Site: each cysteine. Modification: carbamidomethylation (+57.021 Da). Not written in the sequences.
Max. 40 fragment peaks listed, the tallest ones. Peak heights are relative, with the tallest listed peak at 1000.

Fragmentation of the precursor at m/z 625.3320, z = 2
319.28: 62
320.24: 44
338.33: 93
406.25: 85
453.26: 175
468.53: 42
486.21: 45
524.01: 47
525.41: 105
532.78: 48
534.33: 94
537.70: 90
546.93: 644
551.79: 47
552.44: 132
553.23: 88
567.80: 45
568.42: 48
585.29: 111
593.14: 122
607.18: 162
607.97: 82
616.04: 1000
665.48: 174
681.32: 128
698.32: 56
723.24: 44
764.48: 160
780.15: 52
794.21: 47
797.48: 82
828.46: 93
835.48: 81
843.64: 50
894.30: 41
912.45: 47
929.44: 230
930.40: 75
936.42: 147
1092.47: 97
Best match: NAQTAVLVDYR
Certainty: near certain
Matched intensity: 52% | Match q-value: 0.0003 | Source protein: Large ribosomal subunit protein uL10 (rplJ, A0A1F2PFA2) | Measured neutral mass: 1248.649 Da
Fragment assignments: parent-H2O²⁺ at 616.04 | y3 at 453.26 | y5 at 665.48 | y6 at 764.48 | y8 at 936.42 | y4 at 552.44 | b7-NH3 at 681.32 | b6 at 585.29 | y4-H2O at 534.33 | y2 at 338.33 | b8 at 797.48 | y7 at 835.48 | b7 at 698.32 | y9²⁺ at 532.78 | y9-H2O²⁺ at 524.01 | b9 at 912.45 | b5 at 486.21

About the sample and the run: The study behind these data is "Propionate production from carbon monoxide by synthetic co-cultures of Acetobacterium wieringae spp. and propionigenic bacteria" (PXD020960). The study's record names Acetobacterium wieringae and Anaerotignum neopropionicum DSM 3847. Digestion of the proteins employed trypsin. Note that the data were acquired on LTQ Orbitrap with CID fragmentation. Fragment m/z values are accurate only to about 0.5.